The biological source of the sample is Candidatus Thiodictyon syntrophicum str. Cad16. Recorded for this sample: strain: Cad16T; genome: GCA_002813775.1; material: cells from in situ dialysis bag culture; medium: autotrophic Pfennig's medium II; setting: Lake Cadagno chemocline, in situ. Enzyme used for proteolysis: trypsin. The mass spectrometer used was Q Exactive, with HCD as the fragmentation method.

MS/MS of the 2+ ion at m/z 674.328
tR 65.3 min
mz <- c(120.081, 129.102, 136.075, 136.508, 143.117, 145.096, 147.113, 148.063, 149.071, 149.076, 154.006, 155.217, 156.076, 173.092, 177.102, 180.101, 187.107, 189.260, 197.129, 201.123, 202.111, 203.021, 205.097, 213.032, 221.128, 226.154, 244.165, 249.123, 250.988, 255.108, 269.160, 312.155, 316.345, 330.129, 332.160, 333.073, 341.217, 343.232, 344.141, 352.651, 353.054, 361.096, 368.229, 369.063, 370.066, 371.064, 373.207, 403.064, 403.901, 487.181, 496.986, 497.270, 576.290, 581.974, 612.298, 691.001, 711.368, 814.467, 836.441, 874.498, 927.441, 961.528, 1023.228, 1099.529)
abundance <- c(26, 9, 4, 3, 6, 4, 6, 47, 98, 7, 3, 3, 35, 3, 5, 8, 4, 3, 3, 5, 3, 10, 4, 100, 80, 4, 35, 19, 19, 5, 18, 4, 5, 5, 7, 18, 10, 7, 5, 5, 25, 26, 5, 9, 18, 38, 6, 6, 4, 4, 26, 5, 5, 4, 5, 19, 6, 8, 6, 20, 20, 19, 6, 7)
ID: TFTATDVDEVLH
Reliability: confident
Also possible: none close
Mods: none | Elemental formula: C59H90N14O22 | Intensity explained: 25% | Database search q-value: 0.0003 | Source protein: DUF4351 domain-containing protein (THSYN_05710, A0A2K8U4K1) | Protein positions: 281-292 | Observed mass: 1346.641 Da | Residues the ladder does not order: T1-F2, T3-A4, T5-D6
Peak annotations: 120.081 (F immonium), 156.076 (y1), 221.128 (a2), 249.123 (b2), 269.160 (y2), 330.129 (internal-DVD), 332.160 (b3-H2O), 368.229 (y3), 497.270 (y4), 612.298 (y5), 711.368 (y6), 927.441 (y8), 1099.529 (y10)